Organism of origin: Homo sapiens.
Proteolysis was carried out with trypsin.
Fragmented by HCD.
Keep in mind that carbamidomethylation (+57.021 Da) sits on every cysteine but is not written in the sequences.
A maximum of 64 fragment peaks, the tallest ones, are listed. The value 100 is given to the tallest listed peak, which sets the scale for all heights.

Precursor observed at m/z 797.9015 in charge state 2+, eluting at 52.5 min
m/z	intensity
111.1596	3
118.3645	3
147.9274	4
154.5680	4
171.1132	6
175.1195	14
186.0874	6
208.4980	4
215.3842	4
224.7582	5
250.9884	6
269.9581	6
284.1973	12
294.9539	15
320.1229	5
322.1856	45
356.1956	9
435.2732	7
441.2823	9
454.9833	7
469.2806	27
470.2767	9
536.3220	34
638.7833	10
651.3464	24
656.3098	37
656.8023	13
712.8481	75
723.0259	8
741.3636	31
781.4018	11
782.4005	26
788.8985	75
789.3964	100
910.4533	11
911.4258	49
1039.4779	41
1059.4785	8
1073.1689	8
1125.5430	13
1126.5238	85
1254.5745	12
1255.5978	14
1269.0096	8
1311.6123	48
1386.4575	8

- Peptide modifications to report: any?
  Yes. Mods: deamidation on N10.

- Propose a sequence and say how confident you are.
  LGIGQSQEMN[Deamidated]TLFR
How sure: 0.99

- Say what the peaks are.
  {"171.11": "b2", "175.12": "y1", "186.09": "int GQ", "284.20": "b3", "322.19": "y2", "356.20": "int GIGQ", "435.27": "y3", "441.28": "a5", "469.28": "b5", "536.32": "y4", "651.35": "y5", "656.31": "y11^2", "712.85": "y12^2", "741.36": "y13^2", "782.40": "y6", "788.90": "parent-H2O^2", "789.40": "parent-NH3^2", "911.43": "y7", "1039.48": "y8", "1059.48": "b10", "1126.52": "y9", "1254.57": "y10", "1255.60": "b12-H2O", "1311.61": "y11"}

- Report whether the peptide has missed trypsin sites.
  No missed cleavages.

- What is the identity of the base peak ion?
  m/z 789.3964 is labelled parent-NH3^2, which refers to the whole peptide after loss of ammonia.

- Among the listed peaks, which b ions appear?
  b2, b3, b5 and b10.